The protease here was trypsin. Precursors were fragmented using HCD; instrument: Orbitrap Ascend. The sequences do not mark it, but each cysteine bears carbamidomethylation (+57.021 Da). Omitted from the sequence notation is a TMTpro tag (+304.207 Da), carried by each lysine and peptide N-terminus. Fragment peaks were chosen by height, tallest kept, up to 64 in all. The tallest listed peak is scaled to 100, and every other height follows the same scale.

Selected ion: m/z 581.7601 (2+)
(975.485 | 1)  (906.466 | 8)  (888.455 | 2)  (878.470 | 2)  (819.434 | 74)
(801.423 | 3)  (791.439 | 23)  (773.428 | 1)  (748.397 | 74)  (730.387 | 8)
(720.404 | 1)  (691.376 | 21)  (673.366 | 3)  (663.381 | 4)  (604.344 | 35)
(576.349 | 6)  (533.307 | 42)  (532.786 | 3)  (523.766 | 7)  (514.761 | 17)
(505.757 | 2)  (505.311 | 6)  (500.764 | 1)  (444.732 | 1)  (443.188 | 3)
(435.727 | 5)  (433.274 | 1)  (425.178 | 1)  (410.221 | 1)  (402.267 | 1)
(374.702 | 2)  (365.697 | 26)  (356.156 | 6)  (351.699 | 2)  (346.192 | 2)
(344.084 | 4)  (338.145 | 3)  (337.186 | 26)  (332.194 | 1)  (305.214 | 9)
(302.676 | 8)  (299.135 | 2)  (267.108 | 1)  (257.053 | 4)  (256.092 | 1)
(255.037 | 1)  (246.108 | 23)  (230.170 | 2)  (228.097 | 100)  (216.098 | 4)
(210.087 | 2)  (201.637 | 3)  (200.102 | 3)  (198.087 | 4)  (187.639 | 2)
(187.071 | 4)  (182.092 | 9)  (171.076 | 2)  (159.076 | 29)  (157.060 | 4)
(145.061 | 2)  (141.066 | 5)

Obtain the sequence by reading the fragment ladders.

The precursor ion (m/z 581.7601, charge 2+) has a neutral mass of 1161.506 Da.

In the b series, reading runs from the N-terminus and begins at a proton (1.007):
b1 402.267: +401.260 = P with the terminal +304.21
b2 533.307: +131.040 = M
b3 604.344: +71.037 = A
b4 691.376: +87.032 = S
b5 748.397: +57.021 = G
b6 819.434: +71.037 = A
b7 906.466: +87.032 = S
Remaining mass between the last b ion and MH+ - H2O: 238.04 = an unresolved gap

These singly charged ions give only part of the sequence: PMASGAS[gap 238.04].

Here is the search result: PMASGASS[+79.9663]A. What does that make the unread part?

238.04 Da is S[+79.9663]A, whose residues add up to 238.035.
The whole peptide comes to 1161.506 Da, against 1161.506 measured.

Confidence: 0.99
Fragment annotation:
257.053 → y2
344.084 → y3
402.267 → b1
533.307 → b2
604.344 → b3
691.376 → b4
748.397 → b5
819.434 → b6
906.466 → b7
159.076 → y2-H3PO4
246.108 → y3-H3PO4
673.366 → b4-H2O
730.387 → b5-H2O
801.423 → b6-H2O
888.455 → b7-H2O
975.485 → b8-H3PO4
505.311 → a2
576.349 → a3
663.381 → a4
720.404 → a5
791.439 → a6
878.470 → a7
145.061 → internal-SG
198.087 → internal-ASG-H2O
216.098 → internal-ASG
255.037 → internal-SS[+79.9663]
305.214 → tag ion